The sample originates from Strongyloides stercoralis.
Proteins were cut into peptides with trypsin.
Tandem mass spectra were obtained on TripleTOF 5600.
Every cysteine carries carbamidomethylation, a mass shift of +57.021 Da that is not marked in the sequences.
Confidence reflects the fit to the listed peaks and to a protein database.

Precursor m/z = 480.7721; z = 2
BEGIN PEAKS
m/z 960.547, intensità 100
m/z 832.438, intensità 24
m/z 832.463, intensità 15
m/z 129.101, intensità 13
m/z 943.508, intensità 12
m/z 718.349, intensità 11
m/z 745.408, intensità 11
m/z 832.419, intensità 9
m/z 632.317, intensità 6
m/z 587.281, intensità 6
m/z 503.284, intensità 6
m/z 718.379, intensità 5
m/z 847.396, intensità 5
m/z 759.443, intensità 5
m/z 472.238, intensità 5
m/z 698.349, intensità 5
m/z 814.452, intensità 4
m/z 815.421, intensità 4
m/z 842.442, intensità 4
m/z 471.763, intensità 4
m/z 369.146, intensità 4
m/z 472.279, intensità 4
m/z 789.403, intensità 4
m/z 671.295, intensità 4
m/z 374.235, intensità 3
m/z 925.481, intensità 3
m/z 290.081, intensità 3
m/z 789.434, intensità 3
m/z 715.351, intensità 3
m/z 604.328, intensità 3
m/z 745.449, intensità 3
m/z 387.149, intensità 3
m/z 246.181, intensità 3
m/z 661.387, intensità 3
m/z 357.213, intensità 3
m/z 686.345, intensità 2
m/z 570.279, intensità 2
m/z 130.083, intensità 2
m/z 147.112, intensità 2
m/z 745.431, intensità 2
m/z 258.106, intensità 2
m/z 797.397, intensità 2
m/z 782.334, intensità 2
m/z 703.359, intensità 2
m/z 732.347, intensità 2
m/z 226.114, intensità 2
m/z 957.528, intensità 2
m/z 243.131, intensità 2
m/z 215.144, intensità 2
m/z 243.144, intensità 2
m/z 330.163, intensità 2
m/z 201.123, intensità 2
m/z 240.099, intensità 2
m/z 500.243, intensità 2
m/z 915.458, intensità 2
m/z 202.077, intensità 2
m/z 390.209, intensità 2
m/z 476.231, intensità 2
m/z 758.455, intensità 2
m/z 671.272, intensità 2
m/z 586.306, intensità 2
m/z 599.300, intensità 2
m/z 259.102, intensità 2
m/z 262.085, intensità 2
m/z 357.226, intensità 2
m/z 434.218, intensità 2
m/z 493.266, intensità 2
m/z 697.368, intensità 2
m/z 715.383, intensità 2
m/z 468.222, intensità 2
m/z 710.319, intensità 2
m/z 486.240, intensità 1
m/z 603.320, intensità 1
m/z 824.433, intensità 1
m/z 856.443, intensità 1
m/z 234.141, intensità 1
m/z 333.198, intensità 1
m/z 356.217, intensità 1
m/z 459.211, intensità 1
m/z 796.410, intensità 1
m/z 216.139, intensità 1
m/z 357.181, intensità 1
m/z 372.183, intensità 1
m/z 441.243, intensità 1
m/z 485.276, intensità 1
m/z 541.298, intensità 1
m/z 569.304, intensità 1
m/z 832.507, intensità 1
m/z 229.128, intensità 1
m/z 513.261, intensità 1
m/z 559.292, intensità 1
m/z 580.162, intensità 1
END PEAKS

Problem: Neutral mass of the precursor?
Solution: 959.530 Da, i.e. (m/z − 1.00728) × 2.

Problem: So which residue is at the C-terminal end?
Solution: K, lysine.

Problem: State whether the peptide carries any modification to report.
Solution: No modification to report.

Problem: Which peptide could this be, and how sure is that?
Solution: KSLEEQVK [firm]

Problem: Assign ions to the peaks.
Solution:
* 147.112 = y1
* 246.181 = y2
* 374.235 = y3
* 503.284 = y4
* 632.317 = y5
* 745.408 = y6
* 832.438 = y7
* 715.351 = b6
* 129.101 = y1-H2O
* 357.213 = y3-NH3
* 485.276 = y4-H2O
* 243.144 = y4-H2O(2+)
* 815.421 = y7-NH3
* 441.243 = b4-NH3
* 569.304 = b5-H2O
* 570.279 = b5-NH3
* 698.349 = b6-NH3
* 796.410 = b7-H2O
* 797.397 = b7-NH3
* 471.763 = precursor-H2O(2+)
* 330.163 = internal SLE
* 387.149 = internal EEQ

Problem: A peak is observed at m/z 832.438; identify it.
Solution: Peak at m/z 832.438, assigned y7: the last 7 residues (SLEEQVK), charge 1+.

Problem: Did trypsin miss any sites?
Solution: No cut occurred after K1, so the count is 1.